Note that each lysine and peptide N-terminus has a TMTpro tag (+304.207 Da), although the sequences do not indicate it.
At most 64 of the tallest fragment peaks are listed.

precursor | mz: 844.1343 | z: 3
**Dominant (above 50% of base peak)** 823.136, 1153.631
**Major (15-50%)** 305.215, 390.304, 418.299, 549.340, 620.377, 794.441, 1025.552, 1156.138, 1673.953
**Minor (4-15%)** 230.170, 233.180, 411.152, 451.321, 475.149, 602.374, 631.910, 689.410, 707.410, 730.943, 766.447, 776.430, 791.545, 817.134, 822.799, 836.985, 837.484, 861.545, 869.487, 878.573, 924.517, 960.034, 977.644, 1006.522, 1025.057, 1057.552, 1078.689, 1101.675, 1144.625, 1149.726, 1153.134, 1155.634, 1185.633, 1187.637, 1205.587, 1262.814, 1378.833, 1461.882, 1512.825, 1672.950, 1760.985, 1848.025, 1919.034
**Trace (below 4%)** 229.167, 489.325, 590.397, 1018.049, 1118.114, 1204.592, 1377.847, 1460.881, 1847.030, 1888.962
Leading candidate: IMASSPDM(ox)DLATVSALRK (prob. 99%)
Calculated monoisotopic mass: 2529.3792 Da | Precursor error: +0.7 ppm | Intensity explained: 41% | Bonds covered: 14 of 17 | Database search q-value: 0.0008 | Source protein: Pyrroline-5-carboxylate reductase 1, mitochondrial (PYCR1, P32322) | Species: Homo sapiens | Neutral mass: 2529.381 Da | Order taken from the database: P6-D7, A15-R17
Fragment annotation: [(305.215, "intact tag"), (390.304, "a1"), (418.299, "b1"), (451.321, "y1"), (475.149, "int(PDM(ox)D)"), (489.325, "y6²⁺"), (549.340, "b2"), (590.397, "y2-NH3"), (620.377, "b3"), (631.910, "y9²⁺"), (707.410, "b4"), (766.447, "a5"), (776.430, "b5-H2O"), (791.545, "y4"), (794.441, "b5"), (822.799, "p-CH4SO³⁺"), (861.545, "y5-NH3"), (878.573, "y5"), (977.644, "y6"), (1006.522, "b7"), (1078.689, "y7"), (1149.726, "y8"), (1204.592, "b9-CH4SO"), (1205.587, "b9-CH4SO M+1"), (1262.814, "y9"), (1377.847, "y10"), (1460.881, "y11-CH4SO"), (1461.882, "y11-CH4SO M+1"), (1672.950, "y13-CH4SO"), (1847.030, "y15-CH4SO")]

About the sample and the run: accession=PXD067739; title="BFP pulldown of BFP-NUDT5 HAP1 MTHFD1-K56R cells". The biological source of the sample is Homo sapiens. The sample: strain: HAP1; material: cells; genotype: MTHFD1 K56R; extract: BFP pulldown. Digestion was done with trypsin. The spectra come from Orbitrap Fusion Lumos, and fragmentation was by HCD.